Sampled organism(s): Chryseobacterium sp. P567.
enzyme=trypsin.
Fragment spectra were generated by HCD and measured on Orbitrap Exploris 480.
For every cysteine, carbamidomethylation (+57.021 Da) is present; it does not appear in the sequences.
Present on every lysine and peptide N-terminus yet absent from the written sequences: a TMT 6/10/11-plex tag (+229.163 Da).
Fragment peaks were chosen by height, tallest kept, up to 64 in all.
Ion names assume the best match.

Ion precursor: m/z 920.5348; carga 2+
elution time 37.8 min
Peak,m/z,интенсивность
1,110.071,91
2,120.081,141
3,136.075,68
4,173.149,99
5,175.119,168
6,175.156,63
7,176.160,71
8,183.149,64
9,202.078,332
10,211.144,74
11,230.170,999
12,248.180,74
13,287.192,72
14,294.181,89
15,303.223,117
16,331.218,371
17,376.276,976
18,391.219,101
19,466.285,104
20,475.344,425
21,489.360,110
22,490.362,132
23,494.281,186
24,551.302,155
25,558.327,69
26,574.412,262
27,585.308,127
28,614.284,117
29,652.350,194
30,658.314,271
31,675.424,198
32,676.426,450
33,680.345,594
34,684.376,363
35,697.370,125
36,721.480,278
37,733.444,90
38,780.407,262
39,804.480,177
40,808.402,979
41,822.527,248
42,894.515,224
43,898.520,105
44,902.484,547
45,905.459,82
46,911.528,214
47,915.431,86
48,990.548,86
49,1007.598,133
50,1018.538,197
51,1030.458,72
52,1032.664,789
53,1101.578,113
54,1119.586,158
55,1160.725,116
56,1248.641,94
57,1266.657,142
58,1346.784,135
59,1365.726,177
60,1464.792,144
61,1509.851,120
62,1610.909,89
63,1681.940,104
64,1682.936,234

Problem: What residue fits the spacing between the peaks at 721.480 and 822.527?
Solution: Taking the difference yields 101.047, in agreement with threonine (T), residue mass 101.048.

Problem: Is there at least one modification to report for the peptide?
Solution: No modifications to list.

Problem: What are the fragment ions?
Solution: y1 +K at 376.276; y2 +V at 475.344; y3 +V at 574.412; y4 +F at 721.480; y5 +T at 822.527; y7 +PL at 1032.664; y8 +Q at 1160.725; y10 +GE at 1346.784; y11 +Y at 1509.851; b1 +T at 331.218; b2 +Y at 494.281; b3 +G at 551.302; b4 +E at 680.345; b5 +Q at 808.402; b6 +P at 905.459; b7 +L at 1018.538; b8 +T at 1119.586; b9 +F at 1266.657; b10 +V at 1365.726; b11 +V at 1464.792; b8-H2O at 1101.578; b9-H2O at 1248.641; a1 at 303.223; a2 at 466.285; a4 at 652.350; a5 at 780.407; a7 at 990.548; precursor-H2O^2 at 911.528; int. PL-CO at 183.149; int. PL at 211.144; int. PLTFV at 558.327; immonium F at 120.081; immonium Y at 136.075; cleaved tag at 230.170

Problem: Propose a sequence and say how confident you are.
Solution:
  TYGEQPLTFVVK (99%)

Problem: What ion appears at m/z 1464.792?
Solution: m/z 1464.792 is b11: the first 11 residues (TYGEQPLTFVV), charge 1+.

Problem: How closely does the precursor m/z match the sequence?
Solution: Referenced to the computed m/z of 920.5347, the error is +0.1 ppm.

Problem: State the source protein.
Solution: Beta sliding clamp (dnaN, A0A1Z3W2L5, Chryseobacterium indologenes), residues 80 to 91.

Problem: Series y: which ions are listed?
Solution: y1, y2, y3, y4, y5, y7, y8, y10 and y11.